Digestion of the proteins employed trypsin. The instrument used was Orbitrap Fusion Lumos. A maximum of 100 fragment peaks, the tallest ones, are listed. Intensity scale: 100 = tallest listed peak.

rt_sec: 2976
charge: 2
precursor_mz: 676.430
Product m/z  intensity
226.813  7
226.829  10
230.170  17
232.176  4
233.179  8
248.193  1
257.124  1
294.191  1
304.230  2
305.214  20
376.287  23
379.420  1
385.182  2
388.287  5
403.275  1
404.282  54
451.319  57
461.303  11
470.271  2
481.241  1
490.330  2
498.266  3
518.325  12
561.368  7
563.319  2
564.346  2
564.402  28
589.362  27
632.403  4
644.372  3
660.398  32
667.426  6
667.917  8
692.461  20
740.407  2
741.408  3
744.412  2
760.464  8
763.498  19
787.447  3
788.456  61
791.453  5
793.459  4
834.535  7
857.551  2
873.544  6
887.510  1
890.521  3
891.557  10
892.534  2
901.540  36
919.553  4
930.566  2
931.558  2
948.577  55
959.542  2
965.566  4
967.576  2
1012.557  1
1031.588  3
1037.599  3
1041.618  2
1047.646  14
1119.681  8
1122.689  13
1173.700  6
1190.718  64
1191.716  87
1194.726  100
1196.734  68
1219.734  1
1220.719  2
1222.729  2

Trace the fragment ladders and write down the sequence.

Precursor record: m/z 676.430 | charge 2+ | neutral mass 1350.845 Da.

y-ion ladder, read starting at the C-terminus, from H2O plus a proton (19.018):
y1 451.319: +432.301 = K(+304.21)
y2 564.402: +113.083 = L/I
y3 692.461: +128.059 = Q
y4 763.498: +71.037 = A
y5 834.535: +71.037 = A
y6 891.557: +57.022 = G
y7 948.577: +57.020 = G
MH+ minus the last y ion: 403.28 = V with the terminal +304.21

b ladder, read from the N-terminal end, beginning with a proton (1.007):
b1 404.282: +403.275 = V with the terminal +304.21
b2 461.303: +57.021 = G
b3 518.325: +57.022 = G
b4 589.362: +71.037 = A
b5 660.398: +71.036 = A
b6 788.456: +128.058 = Q
b7 901.540: +113.084 = L/I
Subtracting water and the last b ion from MH+: 432.30 = K(+304.21)

Result: [TMTpro]-VGGAAQIK[TMTpro], 1350.848 Da (calculated). Caveat: nothing in these steps tells L from I.

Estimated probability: 99%
Peak assignments:
257.124  int GGAA
305.214  intact tag
376.287  a1
404.282  b1
451.319  y1
461.303  b2
490.330  a3
518.325  b3
561.368  a4
564.402  y2
589.362  b4
632.403  a5
660.398  b5
667.426  prec-H2O++
667.917  prec-NH3++
692.461  y3
760.464  a6
763.498  y4
788.456  b6
834.535  y5
873.544  a7
891.557  y6
901.540  b7
931.558  y7-NH3
948.577  y7